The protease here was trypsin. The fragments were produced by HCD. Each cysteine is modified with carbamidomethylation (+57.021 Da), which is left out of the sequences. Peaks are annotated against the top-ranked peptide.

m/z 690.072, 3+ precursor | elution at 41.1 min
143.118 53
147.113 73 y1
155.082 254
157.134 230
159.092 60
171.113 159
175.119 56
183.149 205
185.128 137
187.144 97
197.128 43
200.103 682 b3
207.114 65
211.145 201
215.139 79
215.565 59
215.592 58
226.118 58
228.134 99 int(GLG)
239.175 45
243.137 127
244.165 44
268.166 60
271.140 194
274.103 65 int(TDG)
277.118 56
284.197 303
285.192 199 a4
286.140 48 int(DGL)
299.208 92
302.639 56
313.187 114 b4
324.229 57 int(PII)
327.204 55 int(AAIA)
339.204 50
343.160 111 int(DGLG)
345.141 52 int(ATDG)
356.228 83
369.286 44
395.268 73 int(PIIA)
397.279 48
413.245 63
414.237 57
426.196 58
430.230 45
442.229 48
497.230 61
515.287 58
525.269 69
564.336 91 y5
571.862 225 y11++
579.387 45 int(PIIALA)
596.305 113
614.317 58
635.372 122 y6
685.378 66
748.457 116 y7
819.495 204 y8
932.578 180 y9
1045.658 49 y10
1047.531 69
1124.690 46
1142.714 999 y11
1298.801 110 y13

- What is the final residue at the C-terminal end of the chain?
  The residue is lysine (K).

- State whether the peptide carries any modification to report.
  No, none.

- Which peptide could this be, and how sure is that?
  * GAAIATDGLGVPIIALASTTKK (confident, 99%)

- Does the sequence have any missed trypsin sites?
  Missed cleavages: 1; C-terminal to K21.

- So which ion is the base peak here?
  Ion y11 is the peak at m/z 1142.714: the last 11 residues (PIIALASTTKK), charge 1+.

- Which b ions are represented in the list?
  b3 and b4.

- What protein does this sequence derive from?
  Acetyl coenzyme A hydrolase transferase (EmuJ_001087900, A0A068YM40), residues 376 to 397.